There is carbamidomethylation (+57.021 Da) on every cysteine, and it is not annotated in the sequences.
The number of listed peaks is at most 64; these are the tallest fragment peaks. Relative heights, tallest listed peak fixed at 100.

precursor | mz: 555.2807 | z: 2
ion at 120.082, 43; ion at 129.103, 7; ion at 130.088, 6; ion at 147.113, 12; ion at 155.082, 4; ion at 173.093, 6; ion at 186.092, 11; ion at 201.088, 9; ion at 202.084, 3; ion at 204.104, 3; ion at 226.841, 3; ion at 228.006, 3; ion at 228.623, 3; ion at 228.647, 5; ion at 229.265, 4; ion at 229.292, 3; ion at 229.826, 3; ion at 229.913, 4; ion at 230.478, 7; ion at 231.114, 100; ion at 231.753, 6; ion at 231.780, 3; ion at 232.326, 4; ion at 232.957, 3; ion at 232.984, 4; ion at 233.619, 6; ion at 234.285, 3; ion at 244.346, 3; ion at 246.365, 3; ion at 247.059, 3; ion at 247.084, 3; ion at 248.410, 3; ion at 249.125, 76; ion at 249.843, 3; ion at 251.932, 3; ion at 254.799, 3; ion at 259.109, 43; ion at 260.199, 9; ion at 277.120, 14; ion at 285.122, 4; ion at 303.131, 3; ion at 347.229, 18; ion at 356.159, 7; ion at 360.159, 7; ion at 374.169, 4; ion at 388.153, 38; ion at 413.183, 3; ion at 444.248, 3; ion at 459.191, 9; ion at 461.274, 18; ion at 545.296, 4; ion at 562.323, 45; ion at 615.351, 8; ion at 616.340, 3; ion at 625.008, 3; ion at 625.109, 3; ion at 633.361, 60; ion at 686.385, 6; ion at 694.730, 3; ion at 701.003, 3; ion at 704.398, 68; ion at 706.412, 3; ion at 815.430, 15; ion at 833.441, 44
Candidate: EFEAATNSLK [0.99]
Error: +6.1 ppm
Intensity explained: 71%
Bond coverage: 8 of 9
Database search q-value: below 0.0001
Neutral mass: 1108.547 Da
Order taken from the database: E1-F2
Fragment assignments:
ion	m/z
imm F	120.08
y1-18	129.10
y1-17	130.09
y1	147.11
int AT-18	155.08
int AT	173.09
int EA	201.09
int NS	202.08
a2	249.13
b2-18	259.11
y2	260.20
b2	277.12
int TNS-18	285.12
int TNS	303.13
y3	347.23
int ATNS	374.17
b3-18	388.15
y4-17	444.25
b4-18	459.19
y4	461.27
y5-17	545.30
y5	562.32
y6-18	615.35
y6-17	616.34
y6	633.36
y7-18	686.39
y7	704.40
y8-18	815.43
y8	833.44

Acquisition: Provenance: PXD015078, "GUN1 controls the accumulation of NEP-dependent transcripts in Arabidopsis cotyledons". The material is from Arabidopsis thaliana. The sample: strain: Col-0; genotype: wild type; material: seedlings (cotyledons); treatment: lincomycin; time: 6 days after sowing; extract: soluble protein fraction. Digest: trypsin. The instrument was Q Exactive.